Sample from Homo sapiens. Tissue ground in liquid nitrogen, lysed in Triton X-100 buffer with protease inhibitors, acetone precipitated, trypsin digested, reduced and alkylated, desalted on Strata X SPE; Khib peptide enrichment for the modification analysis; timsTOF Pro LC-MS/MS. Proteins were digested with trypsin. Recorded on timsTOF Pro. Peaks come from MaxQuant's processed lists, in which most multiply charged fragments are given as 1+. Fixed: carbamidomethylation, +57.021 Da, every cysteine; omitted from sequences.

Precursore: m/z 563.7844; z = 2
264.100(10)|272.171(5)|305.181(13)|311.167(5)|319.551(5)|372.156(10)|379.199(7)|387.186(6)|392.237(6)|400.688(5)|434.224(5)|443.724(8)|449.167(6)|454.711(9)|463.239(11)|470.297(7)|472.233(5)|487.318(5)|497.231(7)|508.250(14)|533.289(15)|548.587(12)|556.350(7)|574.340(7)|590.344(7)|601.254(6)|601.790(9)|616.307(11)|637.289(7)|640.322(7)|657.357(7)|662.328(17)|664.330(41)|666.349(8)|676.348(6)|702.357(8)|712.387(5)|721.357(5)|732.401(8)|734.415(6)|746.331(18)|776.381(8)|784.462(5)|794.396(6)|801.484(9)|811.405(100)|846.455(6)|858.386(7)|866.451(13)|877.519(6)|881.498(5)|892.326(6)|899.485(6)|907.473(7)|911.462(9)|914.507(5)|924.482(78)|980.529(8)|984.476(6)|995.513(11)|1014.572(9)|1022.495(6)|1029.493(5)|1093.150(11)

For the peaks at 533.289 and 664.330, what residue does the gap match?
The distance between the peaks is 131.041, which fits the residue mass of methionine (M), 131.040.

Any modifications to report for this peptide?
No, there is none to report.

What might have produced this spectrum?
MALFMVEGTK (99%)

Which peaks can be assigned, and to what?
y7 811.405
y8 924.482
y6 664.330
y5 533.289
y3 305.181
y9 995.513
b4 463.239
int VEGT 387.186
y4 434.224

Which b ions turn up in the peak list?
b4.

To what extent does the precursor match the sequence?
Error -1.8 ppm vs. calculated m/z 563.7854.

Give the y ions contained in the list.
y3, y4, y5, y6, y7, y8 and y9.

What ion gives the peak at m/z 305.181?
That peak, m/z 305.181, is y3: the last 3 residues (GTK), charge 1+.